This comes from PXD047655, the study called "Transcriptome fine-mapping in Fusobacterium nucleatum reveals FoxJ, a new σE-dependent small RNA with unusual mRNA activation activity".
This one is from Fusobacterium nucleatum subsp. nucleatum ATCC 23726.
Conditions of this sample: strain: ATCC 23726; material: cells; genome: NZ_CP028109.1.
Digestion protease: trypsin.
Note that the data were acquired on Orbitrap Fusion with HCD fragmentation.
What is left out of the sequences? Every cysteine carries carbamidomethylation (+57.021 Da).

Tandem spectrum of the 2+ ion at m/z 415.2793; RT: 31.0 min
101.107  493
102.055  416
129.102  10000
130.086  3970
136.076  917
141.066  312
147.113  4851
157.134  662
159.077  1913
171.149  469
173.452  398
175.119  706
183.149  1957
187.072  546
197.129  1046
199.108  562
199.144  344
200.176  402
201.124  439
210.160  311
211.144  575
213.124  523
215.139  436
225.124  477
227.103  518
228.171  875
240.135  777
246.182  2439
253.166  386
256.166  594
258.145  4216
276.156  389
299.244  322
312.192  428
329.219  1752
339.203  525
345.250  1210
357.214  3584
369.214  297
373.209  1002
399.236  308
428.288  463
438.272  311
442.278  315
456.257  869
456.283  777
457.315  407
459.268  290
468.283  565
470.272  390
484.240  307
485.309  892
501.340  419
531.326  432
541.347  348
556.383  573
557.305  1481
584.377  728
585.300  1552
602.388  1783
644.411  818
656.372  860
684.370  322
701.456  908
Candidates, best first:
1. KVTGVVVK (confidence 99%)
Modifications: none
Elemental formula: C38H72N10O10
Monoisotopic mass: 828.5433 Da
Matched intensity: 63%
Bond coverage: 6 of 7
Protein match: Autotransporter domain-containing protein (HMPREF0397_1414, D5RDX9)
Location: 1772-1779
Taxon: Fusobacterium nucleatum
Residues whose order the peaks leave open: G4-V5
Ions assigned:
101.107  493 a1
102.055  416 ?
129.102  10000 y1-H2O
130.086  3970 y1-NH3
136.076  917 ?
141.066  312 ?
147.113  4851 y1
157.134  662 ?
159.077  1913 ?
171.149  469 ?
173.452  398 ?
175.119  706 ?
183.149  1957 ?
187.072  546 ?
197.129  1046 ?
199.108  562 ?
199.144  344 ?
200.176  402 a2
201.124  439 ?
210.160  311 b2-H2O
211.144  575 b2-NH3
213.124  523 ?
215.139  436 ?
225.124  477 ?
227.103  518 ?
228.171  875 b2
240.135  777 internal VTG-H2O
246.182  2439 y2
253.166  386 ?
256.166  594 internal GVV
258.145  4216 internal VTG
276.156  389 ?
299.244  322 ?
312.192  428 b3-NH3
329.219  1752 b3
339.203  525 ?
345.250  1210 y3
357.214  3584 internal VTGV
369.214  297 b4-NH3
373.209  1002 ?
399.236  308 ?
428.288  463 ?
438.272  311 ?
442.278  315 ?
456.257  869 ?
456.283  777 ?
457.315  407 a5
459.268  290 ?
468.283  565 b5-NH3
470.272  390 ?
484.240  307 ?
485.309  892 b5
501.340  419 y5
531.326  432 ?
541.347  348 ?
556.383  573 a6
557.305  1481 ?
584.377  728 b6
585.300  1552 ?
602.388  1783 y6
644.411  818 ?
656.372  860 ?
684.370  322 ?
701.456  908 y7
Likely also present: DALREVK, charge 2, m/z 415.74; its peaks: b2 187.072, b4 456.257, y4 531.326, b5 585.300, y5 644.411, b6 684.370